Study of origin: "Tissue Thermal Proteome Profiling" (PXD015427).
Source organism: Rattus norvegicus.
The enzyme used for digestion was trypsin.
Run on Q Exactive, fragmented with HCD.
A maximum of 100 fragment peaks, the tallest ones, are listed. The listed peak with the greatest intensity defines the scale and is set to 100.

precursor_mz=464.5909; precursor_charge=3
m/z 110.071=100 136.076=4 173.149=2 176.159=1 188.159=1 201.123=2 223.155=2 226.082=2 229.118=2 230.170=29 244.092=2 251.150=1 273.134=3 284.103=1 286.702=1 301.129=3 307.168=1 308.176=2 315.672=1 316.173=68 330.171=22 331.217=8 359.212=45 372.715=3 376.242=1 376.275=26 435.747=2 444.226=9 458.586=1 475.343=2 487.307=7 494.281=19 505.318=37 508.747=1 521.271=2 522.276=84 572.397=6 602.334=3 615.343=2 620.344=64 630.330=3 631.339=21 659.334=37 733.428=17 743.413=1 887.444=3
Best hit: (+229.16)-EYHIDEK(+229.16)
ID confidence: 99%
Modified residues: a TMT 6/10/11-plex tag on the N-terminus and a TMT 6/10/11-plex tag on K7; Theoretical neutral mass: 1390.7498 Da; Mass error: +0.8 ppm; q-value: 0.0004; Protein: UV excision repair protein RAD23 (Rad23a, A6IY71); Precursor neutral mass: 1390.751 Da
Explained peaks:
| m/z | ion |
|---|---|
| 376.275 | y1 |
| 505.318 | y2 |
| 620.344 | y3 |
| 733.428 | y4 |
| 435.747 | y5^2 |
| 359.212 | b1 |
| 522.276 | b2 |
| 659.334 | b3 |
| 330.171 | b3^2 |
| 887.444 | b5 |
| 444.226 | b5^2 |
| 508.747 | b6^2 |
| 487.307 | y2-18 |
| 602.334 | y3-18 |
| 331.217 | a1 |
| 494.281 | a2 |
| 631.339 | a3 |
| 458.586 | p-18^3 |
| 201.123 | internal ID-28 |
| 223.155 | internal HI-28 |
| 229.118 | internal ID |
| 251.150 | internal HI |
| 273.134 | internal YH-28 |
| 301.129 | internal YH |
| 110.071 | immonium H |
| 136.076 | immonium Y |
| 230.170 | cleaved tag |